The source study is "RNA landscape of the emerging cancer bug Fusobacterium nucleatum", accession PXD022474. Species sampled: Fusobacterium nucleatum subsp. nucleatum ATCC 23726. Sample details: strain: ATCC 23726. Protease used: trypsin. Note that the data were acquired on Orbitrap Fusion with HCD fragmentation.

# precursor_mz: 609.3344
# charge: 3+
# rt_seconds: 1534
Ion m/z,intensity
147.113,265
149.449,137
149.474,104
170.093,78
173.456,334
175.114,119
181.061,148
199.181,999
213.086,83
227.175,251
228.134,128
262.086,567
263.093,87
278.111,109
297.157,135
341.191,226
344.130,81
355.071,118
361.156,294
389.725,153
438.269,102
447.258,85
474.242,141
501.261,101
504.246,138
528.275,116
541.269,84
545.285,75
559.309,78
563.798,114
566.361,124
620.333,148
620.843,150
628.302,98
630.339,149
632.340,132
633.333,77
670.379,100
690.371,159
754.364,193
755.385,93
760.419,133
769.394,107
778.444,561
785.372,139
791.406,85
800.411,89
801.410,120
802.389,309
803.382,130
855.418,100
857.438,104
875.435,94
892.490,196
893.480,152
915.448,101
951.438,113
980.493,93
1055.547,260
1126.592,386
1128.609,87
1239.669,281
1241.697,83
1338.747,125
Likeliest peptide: LLNM(ox)VLAYNPDKYKK - 99%
Modifications: oxidation on M4
Molecular formula: C84H136N20O23S
Calculated mass: 1824.9808 Da
Precursor mass error: +0.3 ppm
Share of listed intensity explained: 46%
Measured neutral mass: 1824.981 Da
Identified fragments:
147.113 → y1
199.181 → a2
227.175 → b2
361.156 → NM(ox)V internal
389.725 → y6^2
438.269 → y3
447.258 → VLAY internal
504.246 → PDKY internal
528.275 → y8^2
563.798 → y9^2
566.361 → y4
620.333 → y10^2
632.340 → PDKYK internal
778.444 → y6
791.406 → y13-H2O^2
800.411 → y13^2
892.490 → y7
1055.547 → y8
1126.592 → y9
1239.669 → y10
1338.747 → y11